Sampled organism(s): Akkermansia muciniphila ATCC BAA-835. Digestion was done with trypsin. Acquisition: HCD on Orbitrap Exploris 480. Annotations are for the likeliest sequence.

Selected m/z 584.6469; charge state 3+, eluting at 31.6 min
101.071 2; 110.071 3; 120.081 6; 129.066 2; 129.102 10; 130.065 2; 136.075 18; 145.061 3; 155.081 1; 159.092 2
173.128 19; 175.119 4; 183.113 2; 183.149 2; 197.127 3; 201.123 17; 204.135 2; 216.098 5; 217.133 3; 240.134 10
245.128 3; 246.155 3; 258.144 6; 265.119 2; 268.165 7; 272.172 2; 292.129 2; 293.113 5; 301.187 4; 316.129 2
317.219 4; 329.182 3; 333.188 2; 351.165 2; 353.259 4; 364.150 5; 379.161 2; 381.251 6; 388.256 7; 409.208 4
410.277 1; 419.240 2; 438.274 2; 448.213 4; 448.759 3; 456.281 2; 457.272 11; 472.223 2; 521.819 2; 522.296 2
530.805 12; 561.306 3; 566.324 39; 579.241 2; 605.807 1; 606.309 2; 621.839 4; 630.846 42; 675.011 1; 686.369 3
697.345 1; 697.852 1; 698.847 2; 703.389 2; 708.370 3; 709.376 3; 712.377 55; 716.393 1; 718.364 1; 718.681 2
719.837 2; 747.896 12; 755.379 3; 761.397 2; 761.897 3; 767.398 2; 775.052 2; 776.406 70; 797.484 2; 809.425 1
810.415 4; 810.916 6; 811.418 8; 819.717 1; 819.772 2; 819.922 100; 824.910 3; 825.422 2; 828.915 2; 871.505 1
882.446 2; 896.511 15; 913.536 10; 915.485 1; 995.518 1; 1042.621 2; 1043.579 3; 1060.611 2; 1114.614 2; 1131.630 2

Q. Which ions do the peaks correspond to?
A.
- y1 +R, 175.119
- y2 +P, 272.172
- y3 +F, 419.240
- y8, 913.536
- y8^2, 457.272
- y9 +F, 1060.611
- y9^2, 530.805
- y10^2 +A, 566.324
- y11^2 +E, 630.846
- y12^2 +Y, 712.377
- y13^2 +A, 747.896
- y14^2 +G, 776.406
- y15^2 +S, 819.922
- b2 +IS, 201.123
- b3 +G, 258.144
- b4 +A, 329.182
- y6-NH3, 686.369
- y8-NH3, 896.511
- y8-NH3^2, 448.759
- y9-NH3, 1043.579
- y9-NH3^2, 522.296
- y10-NH3, 1114.614
- y11-H2O^2, 621.839
- y14-H2O^2, 767.398
- y15-H2O^2, 810.916
- b2-H2O, 183.113
- b3-H2O, 240.134
- a2, 173.128
- a4, 301.187
- int. GA-CO, 101.071
- int. GA, 129.066
- int. SG, 145.061
- int. SGA, 216.098
- int. FP-CO, 217.133
- int. FP, 245.128
- int. YE-CO, 265.119
- int. PIG, 268.165
- int. GAY, 292.129
- int. YE, 293.113
- int. AYE, 364.150
- int. SGAY, 379.161
- immonium F, 120.081
- immonium Y, 136.075
- y15-H2O^2 13C, 811.418

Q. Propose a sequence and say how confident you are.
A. ISGAYEAFPIGARFPR
Confidence in the match: 99%
Not ruled out: none in contention